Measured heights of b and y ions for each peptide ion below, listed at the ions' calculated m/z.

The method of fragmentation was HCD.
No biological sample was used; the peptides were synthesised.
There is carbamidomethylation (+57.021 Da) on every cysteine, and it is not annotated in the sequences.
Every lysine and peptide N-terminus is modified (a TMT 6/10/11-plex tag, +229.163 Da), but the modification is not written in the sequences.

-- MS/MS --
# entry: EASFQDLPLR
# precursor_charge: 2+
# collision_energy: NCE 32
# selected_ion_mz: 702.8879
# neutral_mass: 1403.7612
#Product m/z	Abundance	ion
175.12	200	y1
359.21	160	b1
385.26	120	y3
430.25	90	b2
498.34	1000	y4
517.28	100	b3
613.37	20	y5
664.35	80	b4
741.43	20	y6
792.41	70	b5
888.49	30	y7
907.44	980	b6
975.53	60	y8
1020.52	210	b7
1046.56	140	y9
1117.57	20	b8
1230.66	60	b9

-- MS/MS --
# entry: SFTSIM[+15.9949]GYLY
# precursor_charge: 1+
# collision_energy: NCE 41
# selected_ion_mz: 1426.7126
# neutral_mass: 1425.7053
#Product m/z	Abundance	ion
317.20	820	b1
464.27	650	b2
565.32	840	b3
652.35	1000	b4
765.43	220	b5
912.47	30	b6

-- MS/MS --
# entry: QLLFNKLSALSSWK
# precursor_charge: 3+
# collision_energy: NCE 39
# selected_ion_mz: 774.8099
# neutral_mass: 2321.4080
#Product m/z	Abundance	ion
120.08	15	imm F
358.23	1000	b1
376.28	646	y1
471.31	662	b2
562.36	338	y2
584.40	523	b3
601.89	738	b6^2+
649.39	431	y3
658.43	662	b7^2+
701.94	631	b8^2+
731.47	246	b4
736.42	754	y4
737.46	785	b9^2+
739.46	169	y9^2+
794.01	523	b10^2+
796.48	215	y10^2+
837.52	308	b11^2+
845.51	138	b5
849.50	385	y5
870.02	369	y11^2+
881.04	138	b12^2+
920.54	261	y6
926.56	369	y12^2+
974.08	77	b13^2+
983.10	431	y13^2+
1007.57	461	y7
1120.66	185	y8
1202.77	31	b6

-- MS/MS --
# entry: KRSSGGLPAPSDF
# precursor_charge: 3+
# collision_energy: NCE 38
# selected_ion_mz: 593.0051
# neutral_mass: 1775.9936
#Product m/z	Abundance	ion
166.09	270	y1
281.11	170	y2
368.15	50	y3
372.27	20	b2^2+
465.20	280	y4
487.81	30	b5^2+
516.32	290	b6^2+
536.24	10	y5
572.86	950	b7^2+
587.43	10	b1
621.39	740	b8^2+
656.91	1000	b9^2+
705.44	20	b10^2+
748.95	40	b11^2+
806.46	130	b12^2+
1031.64	20	b6
1144.72	50	b7

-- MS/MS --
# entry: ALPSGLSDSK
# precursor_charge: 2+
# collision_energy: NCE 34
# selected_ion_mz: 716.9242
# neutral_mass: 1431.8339
#Product m/z	Abundance	ion
301.21	630	b1
376.28	70	y1
414.29	1000	b2
463.31	570	y2
510.28	70	y8^2+
511.34	20	b3
566.82	60	y9^2+
578.33	60	y3
598.38	40	b4
655.40	30	b5
665.37	120	y4
768.48	40	b6
778.45	30	y5
835.47	70	y6
855.51	20	b7
922.50	50	y7
970.54	170	b8
1019.56	620	y8
1057.57	10	b9
1132.64	100	y9

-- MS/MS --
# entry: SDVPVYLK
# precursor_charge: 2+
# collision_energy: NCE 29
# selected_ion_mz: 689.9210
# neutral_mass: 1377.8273
#Product m/z	Abundance	ion
317.20	60	b1
376.28	230	y1
424.78	20	y5^2+
432.23	780	b2
489.36	110	y2
531.30	750	b3
652.42	170	y3
727.42	150	b5
751.49	30	y4
848.54	1000	y5
890.48	90	b6
947.61	480	y6
1003.57	110	b7
1062.64	70	y7

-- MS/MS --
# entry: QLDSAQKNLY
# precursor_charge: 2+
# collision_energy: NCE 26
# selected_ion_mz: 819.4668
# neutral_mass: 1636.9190
#Product m/z	Abundance	ion
358.23	280	b1
471.31	170	b2
586.34	1000	b3
615.37	320	b7^2+
672.39	580	b8^2+
673.37	160	b4
728.93	970	b9^2+
744.41	140	b5
766.47	130	y4
872.47	150	b6
894.52	120	y5
965.56	80	y6
1052.59	920	y7
1167.62	260	y8
1280.70	370	y9

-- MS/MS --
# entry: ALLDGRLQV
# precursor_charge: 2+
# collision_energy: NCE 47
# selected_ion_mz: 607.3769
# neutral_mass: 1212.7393
#Product m/z	Abundance	ion
118.09	50	y1
246.14	100	y2
258.17	50	y4^2+
301.21	1000	b1
359.23	50	y3
414.29	950	b2
428.27	240	b6^2+
457.28	10	y8^2+
484.81	10	b7^2+
515.33	40	y4
527.38	440	b3
572.35	910	y5
642.40	640	b4
687.38	60	y6
699.42	170	b5
800.46	50	y7
913.55	60	y8

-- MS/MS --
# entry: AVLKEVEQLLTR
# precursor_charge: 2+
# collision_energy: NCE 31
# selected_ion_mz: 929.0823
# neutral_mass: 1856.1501
#Product m/z	Abundance	ion
175.12	680	y1
276.17	170	y2
301.21	520	b1
389.25	140	y3
400.28	450	b2
502.33	120	y4
513.36	290	b3
630.39	1000	y5
672.91	130	y9^2+
678.42	360	b8^2+
729.45	190	y10^2+
734.96	530	b9^2+
759.44	170	y6
778.98	580	y11^2+
791.50	710	b10^2+
842.03	670	b11^2+
858.50	550	y7
870.62	390	b4
987.55	420	y8
999.66	590	b5
1098.73	240	b6
1227.77	670	b7
1344.80	410	y9
1355.83	220	b8
1457.89	350	y10
1468.91	230	b9
1556.96	280	y11
1582.00	130	b10
1683.05	300	b11

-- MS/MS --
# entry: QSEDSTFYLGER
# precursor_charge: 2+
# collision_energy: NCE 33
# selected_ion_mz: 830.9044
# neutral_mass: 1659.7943
#Product m/z	Abundance	ion
175.12	1000	y1
358.23	710	b1
361.18	140	y3
445.26	270	b2
474.27	80	y4
574.30	180	b3
637.33	180	y5
689.33	950	b4
776.36	150	b5
784.40	80	y6
877.41	340	b6
972.48	810	y8
1024.48	570	b7
1087.51	220	y9
1187.54	430	b8
1300.63	60	b9
1303.58	490	y11
1486.69	210	b11